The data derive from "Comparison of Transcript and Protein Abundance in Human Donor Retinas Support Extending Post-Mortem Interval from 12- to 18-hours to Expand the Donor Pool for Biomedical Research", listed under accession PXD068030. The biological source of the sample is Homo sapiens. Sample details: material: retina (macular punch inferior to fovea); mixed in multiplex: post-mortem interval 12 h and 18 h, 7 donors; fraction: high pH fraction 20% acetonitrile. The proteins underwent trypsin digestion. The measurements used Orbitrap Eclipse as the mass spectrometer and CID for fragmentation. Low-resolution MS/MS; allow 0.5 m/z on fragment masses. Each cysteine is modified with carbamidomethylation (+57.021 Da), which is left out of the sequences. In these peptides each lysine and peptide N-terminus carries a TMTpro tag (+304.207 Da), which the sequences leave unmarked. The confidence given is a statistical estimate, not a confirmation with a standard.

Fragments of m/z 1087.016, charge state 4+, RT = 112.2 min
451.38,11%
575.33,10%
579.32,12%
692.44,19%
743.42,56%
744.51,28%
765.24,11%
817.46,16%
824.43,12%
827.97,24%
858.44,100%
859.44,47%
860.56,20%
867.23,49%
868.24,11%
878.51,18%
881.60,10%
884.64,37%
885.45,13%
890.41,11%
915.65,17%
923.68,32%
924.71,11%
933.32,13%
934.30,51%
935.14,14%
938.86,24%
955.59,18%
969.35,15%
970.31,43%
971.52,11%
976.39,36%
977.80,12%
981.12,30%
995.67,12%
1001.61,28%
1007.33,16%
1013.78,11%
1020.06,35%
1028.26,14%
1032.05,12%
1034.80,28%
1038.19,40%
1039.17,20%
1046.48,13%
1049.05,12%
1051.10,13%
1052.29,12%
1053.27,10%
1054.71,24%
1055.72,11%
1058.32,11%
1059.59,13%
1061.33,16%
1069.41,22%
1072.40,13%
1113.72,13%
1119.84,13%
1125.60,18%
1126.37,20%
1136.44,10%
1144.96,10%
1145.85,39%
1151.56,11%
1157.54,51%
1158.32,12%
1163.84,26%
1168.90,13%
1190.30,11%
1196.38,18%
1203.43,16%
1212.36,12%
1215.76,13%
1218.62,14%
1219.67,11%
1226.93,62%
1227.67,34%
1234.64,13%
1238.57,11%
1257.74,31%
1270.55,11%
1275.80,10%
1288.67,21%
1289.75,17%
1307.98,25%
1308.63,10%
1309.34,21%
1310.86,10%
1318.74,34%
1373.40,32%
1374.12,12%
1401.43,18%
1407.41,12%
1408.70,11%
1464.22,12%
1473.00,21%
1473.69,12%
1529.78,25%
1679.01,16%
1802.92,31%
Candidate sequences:
* AYLLCHPDDEDVLDNVDYYESLLDDSIDPASIEAR | fairly confident
PTMs: only the fixed ones; Theoretical neutral mass: 4344.0228 Da; Share of listed intensity explained: 28%; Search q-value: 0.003; From protein: Prolyl 3-hydroxylase 2 (P3H2, Q8IVL5); Protein's organism: Homo sapiens; Observed mass: 4344.035 Da; Residues whose order the peaks leave open: A1-D11, V16-D17, E20-L22, D24-I27, P29-A30, S31-R35
Identified fragments: y5+ = 575.33, y7+ = 743.42, y7+ isotope = 744.51, b11++ = 817.46, y8+ = 858.44, y8+ isotope = 859.44, b12++ = 867.23, b13++ = 923.68, b14++ = 981.12, b15++ = 1038.19, b17++ = 1144.96, b18++ = 1226.93, y12-H2O+ = 1270.55, y12+ = 1288.67, y12+ isotope = 1289.75, b19++ = 1307.98, b22++ = 1473.00